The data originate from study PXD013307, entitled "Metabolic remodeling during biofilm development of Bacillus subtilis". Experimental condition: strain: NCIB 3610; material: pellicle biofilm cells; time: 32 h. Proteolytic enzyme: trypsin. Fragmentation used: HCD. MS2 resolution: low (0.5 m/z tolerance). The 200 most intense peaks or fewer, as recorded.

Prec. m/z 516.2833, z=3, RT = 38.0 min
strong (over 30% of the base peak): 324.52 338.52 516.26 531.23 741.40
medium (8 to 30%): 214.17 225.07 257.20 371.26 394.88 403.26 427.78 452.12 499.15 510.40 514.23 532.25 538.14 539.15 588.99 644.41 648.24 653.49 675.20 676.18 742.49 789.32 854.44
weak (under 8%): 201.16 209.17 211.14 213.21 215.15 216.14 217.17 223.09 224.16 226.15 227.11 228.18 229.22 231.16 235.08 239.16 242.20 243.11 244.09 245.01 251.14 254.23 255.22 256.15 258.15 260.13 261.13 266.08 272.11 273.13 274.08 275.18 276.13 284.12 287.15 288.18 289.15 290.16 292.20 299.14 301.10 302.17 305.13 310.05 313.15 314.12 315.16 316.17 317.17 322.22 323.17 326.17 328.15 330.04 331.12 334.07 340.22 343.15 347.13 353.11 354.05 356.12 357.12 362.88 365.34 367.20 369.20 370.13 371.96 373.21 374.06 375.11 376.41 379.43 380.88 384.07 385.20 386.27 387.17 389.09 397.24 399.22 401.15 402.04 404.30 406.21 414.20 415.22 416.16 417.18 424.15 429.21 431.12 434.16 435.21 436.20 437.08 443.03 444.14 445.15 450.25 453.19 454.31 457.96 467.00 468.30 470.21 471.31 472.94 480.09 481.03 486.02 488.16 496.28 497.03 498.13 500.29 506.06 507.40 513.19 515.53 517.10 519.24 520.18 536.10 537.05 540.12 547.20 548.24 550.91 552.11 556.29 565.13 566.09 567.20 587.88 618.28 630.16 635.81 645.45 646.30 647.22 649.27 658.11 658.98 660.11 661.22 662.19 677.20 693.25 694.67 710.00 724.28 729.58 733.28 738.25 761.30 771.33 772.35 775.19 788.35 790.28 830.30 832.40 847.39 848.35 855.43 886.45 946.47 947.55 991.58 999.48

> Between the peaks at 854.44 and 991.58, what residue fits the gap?
That is a gap of 137.14, so it matches histidine (H) (residue mass 137.06).

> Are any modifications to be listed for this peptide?
No modifications to list.

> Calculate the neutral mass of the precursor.
Result 1545.828 Da; calc: (m/z − 1.00728) × 3.

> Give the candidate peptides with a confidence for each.
1) QIENAHLPIQLDR | 99%

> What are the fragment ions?
m/z 741.40: y6
m/z 531.23: y4
m/z 742.49: y6 iso1
m/z 403.26: y3
m/z 644.41: y5
m/z 371.26: b3 or y6^2+
m/z 510.40: prec-H2O^3+
m/z 653.49: y11^2+
m/z 854.44: y7
m/z 214.17: a2
m/z 394.88: b7-H2O^2+
m/z 514.23: y4-NH3
m/z 532.25: y4 iso1
m/z 452.12: b8^2+
m/z 588.99: y10^2+
m/z 427.78: y7^2+
m/z 225.07: b2-NH3
m/z 404.30: y3 iso1
m/z 242.20: b2
m/z 855.43: y7 iso1
m/z 645.45: y5 iso1
m/z 991.58: y8
m/z 556.29: b5

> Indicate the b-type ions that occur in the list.
b2, b5 and b8.